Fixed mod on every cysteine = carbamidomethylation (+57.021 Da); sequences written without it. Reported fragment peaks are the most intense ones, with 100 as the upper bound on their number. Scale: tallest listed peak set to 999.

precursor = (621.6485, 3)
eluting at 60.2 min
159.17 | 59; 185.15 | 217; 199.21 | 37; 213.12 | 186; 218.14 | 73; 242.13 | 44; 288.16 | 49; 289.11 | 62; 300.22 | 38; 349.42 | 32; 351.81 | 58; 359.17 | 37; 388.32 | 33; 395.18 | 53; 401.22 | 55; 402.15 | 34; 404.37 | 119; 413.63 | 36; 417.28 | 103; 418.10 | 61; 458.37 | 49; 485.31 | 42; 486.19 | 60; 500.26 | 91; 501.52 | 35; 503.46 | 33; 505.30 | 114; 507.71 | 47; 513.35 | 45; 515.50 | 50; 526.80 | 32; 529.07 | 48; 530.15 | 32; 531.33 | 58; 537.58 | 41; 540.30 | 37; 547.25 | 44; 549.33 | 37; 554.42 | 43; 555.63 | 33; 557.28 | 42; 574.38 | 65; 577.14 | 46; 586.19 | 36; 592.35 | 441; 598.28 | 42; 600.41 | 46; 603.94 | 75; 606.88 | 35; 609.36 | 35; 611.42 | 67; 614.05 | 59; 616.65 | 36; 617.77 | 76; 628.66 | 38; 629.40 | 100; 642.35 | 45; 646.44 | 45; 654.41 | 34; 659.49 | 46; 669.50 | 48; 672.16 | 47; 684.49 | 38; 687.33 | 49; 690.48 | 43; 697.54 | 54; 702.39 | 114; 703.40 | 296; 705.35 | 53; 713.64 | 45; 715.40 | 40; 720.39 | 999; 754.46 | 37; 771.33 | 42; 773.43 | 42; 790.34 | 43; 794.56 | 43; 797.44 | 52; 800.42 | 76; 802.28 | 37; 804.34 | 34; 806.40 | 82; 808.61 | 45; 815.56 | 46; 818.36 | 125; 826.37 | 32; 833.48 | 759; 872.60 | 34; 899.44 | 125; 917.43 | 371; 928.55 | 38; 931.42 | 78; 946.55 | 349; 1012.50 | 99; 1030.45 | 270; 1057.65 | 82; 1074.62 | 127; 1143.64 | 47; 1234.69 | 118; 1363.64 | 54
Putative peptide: VLSAEECQLIQSTWAK (0.99)
Chemical formula: C81H131N21O27S
Theoretical neutral mass: 1861.9244 Da
Intensity explained: 61%
Backbone bonds with an ion: 12 of 15
From protein: Hemoglobin subunit alpha-D-like (LOC110089112, A0A6J0V5V6)
Observed mass: 1861.924 Da
Fragment assignments: 159.17 -> immonium W | 185.15 -> a2+ | 213.12 -> b2+ | 218.14 -> y2+ | 300.22 -> b3+ | 404.37 -> y3+ | 417.28 -> y7++ | 500.26 -> b5+ | 505.30 -> y4+ | 592.35 -> y5+ | 629.40 -> b6+ | 702.39 -> y6-H2O+ | 703.40 -> y6-NH3+ | 720.39 -> y6+ | 771.33 -> b7-H2O+ | 833.48 -> y7+ | 899.44 -> b8-H2O+ | 917.43 -> b8+ | 946.55 -> y8+ | 1012.50 -> b9-H2O+ | 1030.45 -> b9+ | 1057.65 -> y9-NH3+ | 1074.62 -> y9+ | 1143.64 -> b10+ | 1234.69 -> y10+ | 1363.64 -> y11+

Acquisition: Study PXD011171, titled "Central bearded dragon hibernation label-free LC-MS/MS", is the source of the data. The origin of the sample is Pogona vitticeps. The proteins underwent trypsin digestion. Mass spectrometer: Orbitrap Fusion Lumos. Fragment m/z values are accurate only to about 0.5.